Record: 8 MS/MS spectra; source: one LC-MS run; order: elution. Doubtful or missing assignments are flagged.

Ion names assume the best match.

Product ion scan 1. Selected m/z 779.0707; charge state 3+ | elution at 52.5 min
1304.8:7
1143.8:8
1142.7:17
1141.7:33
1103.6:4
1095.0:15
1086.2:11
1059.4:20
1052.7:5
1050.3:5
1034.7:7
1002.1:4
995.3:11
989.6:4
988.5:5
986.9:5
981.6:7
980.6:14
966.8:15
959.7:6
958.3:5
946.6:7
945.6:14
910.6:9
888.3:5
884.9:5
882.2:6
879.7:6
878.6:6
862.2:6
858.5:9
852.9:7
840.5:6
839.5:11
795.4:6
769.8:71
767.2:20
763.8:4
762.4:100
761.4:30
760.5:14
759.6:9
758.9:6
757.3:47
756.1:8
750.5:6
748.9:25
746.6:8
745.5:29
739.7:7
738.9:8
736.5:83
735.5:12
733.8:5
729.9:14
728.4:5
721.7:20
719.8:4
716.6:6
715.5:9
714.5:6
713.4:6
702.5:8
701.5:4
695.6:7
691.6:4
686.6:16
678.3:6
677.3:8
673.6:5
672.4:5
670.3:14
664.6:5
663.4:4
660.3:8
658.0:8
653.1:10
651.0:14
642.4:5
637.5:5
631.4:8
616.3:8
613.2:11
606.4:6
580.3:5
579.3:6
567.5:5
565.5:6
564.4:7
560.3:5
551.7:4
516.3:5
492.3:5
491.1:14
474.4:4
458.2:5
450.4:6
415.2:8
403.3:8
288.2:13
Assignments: y4 (403.3); y5 (516.3); y6 (631.4); y7 (745.5); y8 (858.5); y9 (945.6); y11 (1103.6); y16++ (839.5); b7 (714.5); b11++ (616.3); b14++ (738.9); b15++ (795.4); b18++ (966.8); b19++ (995.3); b20++ (1059.4); b21++ (1095.0); b12-H2O++ (651.0); b13-H2O++ (686.6); b14-H2O++ (729.9); y7 iso1 (746.6); y9 iso1 (946.6)
Leading candidate: VISEEVGM(ox)KLESASLNDLGQAK selected as M+1 [secure, 98%]

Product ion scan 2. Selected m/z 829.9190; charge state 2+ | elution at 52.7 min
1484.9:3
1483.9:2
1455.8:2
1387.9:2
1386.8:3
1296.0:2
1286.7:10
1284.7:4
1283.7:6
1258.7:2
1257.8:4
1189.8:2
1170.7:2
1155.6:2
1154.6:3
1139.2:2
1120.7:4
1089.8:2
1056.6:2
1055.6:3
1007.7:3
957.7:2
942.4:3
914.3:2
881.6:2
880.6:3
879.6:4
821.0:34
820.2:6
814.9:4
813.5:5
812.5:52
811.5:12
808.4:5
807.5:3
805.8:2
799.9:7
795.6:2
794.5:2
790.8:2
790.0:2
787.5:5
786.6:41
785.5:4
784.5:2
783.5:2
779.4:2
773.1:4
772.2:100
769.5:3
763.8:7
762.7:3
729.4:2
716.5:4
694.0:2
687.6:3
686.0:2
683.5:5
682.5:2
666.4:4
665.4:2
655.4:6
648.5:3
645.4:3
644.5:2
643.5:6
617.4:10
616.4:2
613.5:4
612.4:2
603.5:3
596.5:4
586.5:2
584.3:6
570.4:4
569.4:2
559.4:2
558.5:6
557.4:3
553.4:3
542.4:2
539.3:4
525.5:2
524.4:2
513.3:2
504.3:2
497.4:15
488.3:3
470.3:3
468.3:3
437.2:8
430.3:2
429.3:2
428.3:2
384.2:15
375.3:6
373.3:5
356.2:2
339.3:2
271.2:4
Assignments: y3 (375.3); y4 (504.3); y5 (603.5); y6 (716.5); y7 (879.6); y8 (1007.7); y9 (1170.7); y10 (1257.8); y11 (1386.8); y12++ (772.2); b4 (488.3); b6 (779.4); b7 (942.4); b8 (1055.6); b9 (1154.6); b10 (1283.7); b12 (1483.9); y2-NH3 (271.2); b3-NH3 (384.2); b4-H2O (470.3); a3 (373.3); b8 iso1 (1056.6); b9 iso1 (1155.6); y10 iso1 (1258.7); b10 iso1 (1284.7); y11 iso1 (1387.9); b12 iso1 (1484.9)
Leading candidate: DRESYQYLVESIR selected as M+1 [secure, 99%]

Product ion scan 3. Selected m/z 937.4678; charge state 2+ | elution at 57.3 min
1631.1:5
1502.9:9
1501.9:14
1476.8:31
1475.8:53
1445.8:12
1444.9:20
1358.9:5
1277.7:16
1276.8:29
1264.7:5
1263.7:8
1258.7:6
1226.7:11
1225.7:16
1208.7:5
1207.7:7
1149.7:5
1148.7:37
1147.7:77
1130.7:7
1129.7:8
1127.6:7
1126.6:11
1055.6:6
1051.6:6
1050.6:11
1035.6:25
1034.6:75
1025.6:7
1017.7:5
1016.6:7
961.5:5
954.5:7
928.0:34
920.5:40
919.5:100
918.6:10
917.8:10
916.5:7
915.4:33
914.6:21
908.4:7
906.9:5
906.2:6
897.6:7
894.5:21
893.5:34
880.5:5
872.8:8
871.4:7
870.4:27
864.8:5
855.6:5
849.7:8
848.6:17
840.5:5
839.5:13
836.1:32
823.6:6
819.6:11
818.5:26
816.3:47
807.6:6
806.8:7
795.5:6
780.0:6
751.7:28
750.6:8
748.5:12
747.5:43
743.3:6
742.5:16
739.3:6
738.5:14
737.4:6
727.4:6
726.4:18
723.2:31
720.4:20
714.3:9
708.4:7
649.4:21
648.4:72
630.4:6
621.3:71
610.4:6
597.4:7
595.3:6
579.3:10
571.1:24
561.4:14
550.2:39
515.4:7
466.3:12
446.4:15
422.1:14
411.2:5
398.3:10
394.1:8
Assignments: y4 (446.4); y5 (561.4); y6 (648.4); y7 (747.5); y8 (818.5); y9 (919.5); y10 (1034.6); y11 (1147.7); y12 (1276.8); y14 (1444.9); y14++ (723.2); y15 (1501.9); y15++ (751.7); y16++ (816.3); y17++ (880.5); b6 (597.4); b7 (726.4); b8 (839.5); b9 (954.5); b10 (1055.6); b11 (1126.6); b12 (1225.7); y10-H2O (1016.6); y11-H2O (1129.7); y12-H2O (1258.7); y15-H2O++ (742.5); b4-H2O (411.2); b6-H2O (579.3); b7-H2O (708.4); b12-H2O (1207.7); p-H2O++ (928.0); y6 iso1 (649.4); b7 iso1 (727.4); y7 iso1 (748.5); y8 iso1 (819.6); b8 iso1 (840.5); y9 iso1 (920.5); y10-H2O iso1 (1017.7); y10 iso1 (1035.6); b11 iso1 (1127.6); y11 iso1 (1148.7); b12 iso1 (1226.7); y12 iso1 (1277.7); y14 iso1 (1445.8); y15 iso1 (1502.9)
Leading candidate: IEEGPAELDTAVSDTLGR selected as M+1 [secure, 99%]

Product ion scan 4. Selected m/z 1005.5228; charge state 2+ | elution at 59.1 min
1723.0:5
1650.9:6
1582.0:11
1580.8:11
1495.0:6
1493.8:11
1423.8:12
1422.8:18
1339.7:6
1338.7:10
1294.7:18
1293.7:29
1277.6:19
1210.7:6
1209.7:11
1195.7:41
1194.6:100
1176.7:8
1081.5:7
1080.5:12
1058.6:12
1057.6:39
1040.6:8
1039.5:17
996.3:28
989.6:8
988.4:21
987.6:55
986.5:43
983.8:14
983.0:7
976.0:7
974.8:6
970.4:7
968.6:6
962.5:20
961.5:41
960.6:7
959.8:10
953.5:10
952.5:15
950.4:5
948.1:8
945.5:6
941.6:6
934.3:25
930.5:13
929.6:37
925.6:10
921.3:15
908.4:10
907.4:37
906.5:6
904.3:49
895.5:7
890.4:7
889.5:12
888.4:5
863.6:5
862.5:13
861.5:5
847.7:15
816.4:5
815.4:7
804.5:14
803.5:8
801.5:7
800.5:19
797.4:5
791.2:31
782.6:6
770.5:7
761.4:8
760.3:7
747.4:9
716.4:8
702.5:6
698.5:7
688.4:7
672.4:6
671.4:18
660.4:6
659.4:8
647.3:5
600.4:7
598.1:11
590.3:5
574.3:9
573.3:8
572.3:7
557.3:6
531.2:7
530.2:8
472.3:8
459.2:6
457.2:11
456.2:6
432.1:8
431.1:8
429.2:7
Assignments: y4 (472.3); y5 (600.4); y6 (671.4); y7 (800.5); y8 (929.6); y9 (1057.6); y10 (1194.6); y10++ (598.1); y11 (1293.7); y11++ (647.3); y12 (1422.8); y13 (1493.8); y13++ (747.4); y14 (1580.8); y14++ (791.2); y15++ (847.7); y16++ (904.3); y17++ (961.5); b4 (429.2); b7 (716.4); b8 (815.4); b9 (952.5); b10 (1080.5); b11 (1209.7); b12 (1338.7); b15 (1650.9); y9-H2O (1039.5); y10-H2O (1176.7); b7-H2O (698.5); b8-H2O (797.4); a7 (688.4); p-H2O++ (996.3); y6 iso1 (672.4); y7 iso1 (801.5); y8 iso1 (930.5); b9 iso1 (953.5); y9 iso1 (1058.6); b10 iso1 (1081.5); y10 iso1 (1195.7); b11 iso1 (1210.7); y11 iso1 (1294.7); b12 iso1 (1339.7); y12 iso1 (1423.8); y13 iso1 (1495.0); y14 iso1 (1582.0)
Leading candidate: SDLLSAEVHQEEAQLALR selected as M+1 [secure, 99%]

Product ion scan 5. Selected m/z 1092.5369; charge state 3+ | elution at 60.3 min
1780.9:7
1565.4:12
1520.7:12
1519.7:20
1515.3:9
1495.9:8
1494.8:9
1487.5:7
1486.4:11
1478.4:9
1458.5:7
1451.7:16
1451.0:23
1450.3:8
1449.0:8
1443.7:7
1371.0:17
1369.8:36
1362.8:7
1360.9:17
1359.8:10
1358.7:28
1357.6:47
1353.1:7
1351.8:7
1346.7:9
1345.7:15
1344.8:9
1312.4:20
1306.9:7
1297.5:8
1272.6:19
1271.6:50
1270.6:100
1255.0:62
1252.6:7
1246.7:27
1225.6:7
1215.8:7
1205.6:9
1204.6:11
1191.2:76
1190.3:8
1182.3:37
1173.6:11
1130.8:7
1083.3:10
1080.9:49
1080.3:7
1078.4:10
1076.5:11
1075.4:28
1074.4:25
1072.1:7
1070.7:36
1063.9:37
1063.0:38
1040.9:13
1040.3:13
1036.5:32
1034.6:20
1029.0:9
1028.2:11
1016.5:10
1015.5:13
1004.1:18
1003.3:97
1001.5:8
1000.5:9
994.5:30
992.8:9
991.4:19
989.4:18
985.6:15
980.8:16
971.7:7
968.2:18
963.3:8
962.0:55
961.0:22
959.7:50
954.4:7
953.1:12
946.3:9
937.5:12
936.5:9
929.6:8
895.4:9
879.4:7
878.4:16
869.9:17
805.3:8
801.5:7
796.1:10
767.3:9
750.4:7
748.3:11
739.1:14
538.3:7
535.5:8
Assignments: y5 (535.5); y9 (1015.5); y11 (1173.6); y12 (1270.6); y13 (1357.6); y14 (1494.8); y15++ (805.3); y17++ (936.5); y18++ (992.8); y19++ (1036.5); y22++ (1191.2); y23++ (1255.0); y25++ (1369.8); b5 (538.3); b7 (767.3); b8 (895.4); b11 (1204.6); b14 (1519.7); b17++ (959.7); b18++ (1003.3); b24++ (1306.9); b27++ (1458.5); b29++ (1565.4); y12-H2O (1252.6); b7-NH3 (750.4); b8-NH3 (878.4); b18-H2O++ (994.5); b8-NH3 iso1 (879.4); y9 iso1 (1016.5); b11 iso1 (1205.6); y12 iso1 (1271.6); y13 iso1 (1358.7); y14 iso1 (1495.9); b14 iso1 (1520.7)
Leading candidate: GVFAYNDKPLVSIDFN(deam)HSPASSTYESSLTK [favoured, 70%]; or something unlisted [outside chance, 30%]

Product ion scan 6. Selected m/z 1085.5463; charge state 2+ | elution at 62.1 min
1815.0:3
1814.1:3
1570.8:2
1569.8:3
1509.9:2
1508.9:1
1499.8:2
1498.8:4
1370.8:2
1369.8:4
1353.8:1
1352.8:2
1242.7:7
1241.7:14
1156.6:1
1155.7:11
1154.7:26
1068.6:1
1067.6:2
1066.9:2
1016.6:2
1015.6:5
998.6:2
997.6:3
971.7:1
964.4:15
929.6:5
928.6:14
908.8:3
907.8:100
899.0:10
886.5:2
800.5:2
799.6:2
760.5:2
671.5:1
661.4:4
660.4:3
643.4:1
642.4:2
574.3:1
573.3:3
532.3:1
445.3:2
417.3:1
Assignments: y3 (417.3); y4 (532.3); y5 (661.4); y6 (760.5); y10 (1154.7); y12 (1369.8); y13 (1498.8); y14 (1569.8); y16 (1814.1); y16++ (907.8); y17++ (964.4); b6 (671.5); b7 (800.5); b9 (1015.6); b14 (1508.9); y12-NH3 (1352.8); b9-H2O (997.6); y8 or b8 (928.6); y11 or b11 (1241.7); b9 iso1 (1016.6); y10 iso1 (1155.7); y12-NH3 iso1 (1353.8); y12 iso1 (1370.8); y13 iso1 (1499.8); b14 iso1 (1509.9); y14 iso1 (1570.8); y16 iso1 (1815.0)
Leading candidate: EIIPFAEQSPEPAVEDLER selected as M+1 [favoured, 80%]; or EIIPFAEQ(deam)SPEPAVEDLER [outside chance, 20%]

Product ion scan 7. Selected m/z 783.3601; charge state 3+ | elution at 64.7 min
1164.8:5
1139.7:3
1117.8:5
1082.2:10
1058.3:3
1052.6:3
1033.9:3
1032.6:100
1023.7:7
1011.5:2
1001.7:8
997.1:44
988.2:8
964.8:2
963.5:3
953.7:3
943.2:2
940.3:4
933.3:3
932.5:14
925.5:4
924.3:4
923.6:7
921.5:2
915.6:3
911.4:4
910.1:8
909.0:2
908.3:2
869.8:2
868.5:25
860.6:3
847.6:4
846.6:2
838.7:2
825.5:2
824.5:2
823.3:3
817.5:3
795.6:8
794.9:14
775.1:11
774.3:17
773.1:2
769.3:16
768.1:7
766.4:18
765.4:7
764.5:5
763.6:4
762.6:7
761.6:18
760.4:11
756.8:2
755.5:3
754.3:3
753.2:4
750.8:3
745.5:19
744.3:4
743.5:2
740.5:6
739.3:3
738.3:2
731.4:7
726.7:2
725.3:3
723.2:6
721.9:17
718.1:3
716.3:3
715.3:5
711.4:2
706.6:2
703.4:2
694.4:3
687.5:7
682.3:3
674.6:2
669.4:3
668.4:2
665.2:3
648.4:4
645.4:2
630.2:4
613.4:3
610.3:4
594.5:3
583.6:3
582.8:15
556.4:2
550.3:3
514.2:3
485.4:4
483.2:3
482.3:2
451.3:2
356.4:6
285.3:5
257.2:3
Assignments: y9 (1001.7); y14++ (766.4); y15++ (794.9); y16++ (868.5); y17++ (932.5); y18++ (997.1); y19++ (1032.6); y20++ (1082.2); y20+++ (721.9); y21+++ (745.5); b3 (285.3); b5 (485.4); b7 (760.4); a3 (257.2)
Leading candidate: (carb)-AAVAEQFGSADAWHEDLMSAAK [probable, 85%]; or something unlisted [outside chance, 15%]

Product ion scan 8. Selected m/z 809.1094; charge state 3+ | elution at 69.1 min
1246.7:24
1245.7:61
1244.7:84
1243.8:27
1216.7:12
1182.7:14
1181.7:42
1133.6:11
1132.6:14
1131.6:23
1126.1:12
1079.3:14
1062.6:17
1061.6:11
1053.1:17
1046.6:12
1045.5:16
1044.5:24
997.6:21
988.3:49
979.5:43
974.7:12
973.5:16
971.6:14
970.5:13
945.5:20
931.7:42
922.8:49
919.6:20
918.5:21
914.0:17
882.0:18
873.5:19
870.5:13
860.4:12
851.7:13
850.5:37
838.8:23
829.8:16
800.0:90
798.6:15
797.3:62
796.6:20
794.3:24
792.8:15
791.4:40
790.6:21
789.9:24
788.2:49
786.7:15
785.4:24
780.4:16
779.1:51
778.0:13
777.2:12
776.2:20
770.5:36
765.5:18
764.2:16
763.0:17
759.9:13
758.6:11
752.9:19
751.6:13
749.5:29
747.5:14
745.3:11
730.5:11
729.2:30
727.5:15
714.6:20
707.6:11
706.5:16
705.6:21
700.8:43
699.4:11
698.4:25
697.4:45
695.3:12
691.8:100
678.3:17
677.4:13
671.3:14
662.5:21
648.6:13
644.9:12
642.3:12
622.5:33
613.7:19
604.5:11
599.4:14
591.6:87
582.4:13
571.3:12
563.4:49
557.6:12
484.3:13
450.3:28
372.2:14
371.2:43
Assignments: y3 (450.3); y4 (563.4); y5 (662.5); y6 (749.5); y7 (850.5); y8 (997.6); y10 (1181.7); y10++ (591.6); y11++ (648.6); y13++ (727.5); y14++ (778.0); b9 (870.5); b10 (971.6); b13 (1243.8); b13++ (622.5); b15++ (714.6); b16++ (788.2); b17++ (838.8); b18++ (882.0); b19++ (931.7); b20++ (988.3); b21++ (1061.6); y7 iso1 (851.7); y10 iso1 (1182.7)
Leading candidate: AGPPIHLIATTGNPSFTSVLFQR selected as M+1 [probable, 90%]; or AGPPIHLIATTGN(deam)PSFTSVLFQR [outside chance, 5%]

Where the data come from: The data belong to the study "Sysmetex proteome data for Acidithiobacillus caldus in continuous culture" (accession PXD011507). The sample originates from Acidithiobacillus caldus. Experimental condition: strain: DSM 8584; genome: GCF_000175575.2; setting: axenic continuous culture, 38 °C; medium: Mackintosh basal salt medium with 5 mM potassium tetrathionate, pH 2.0. Protease for the digest: trypsin. Recorded with CID fragmentation (instrument: LTQ Orbitrap Elite). The fragment scans are low resolution (about ±0.5 m/z).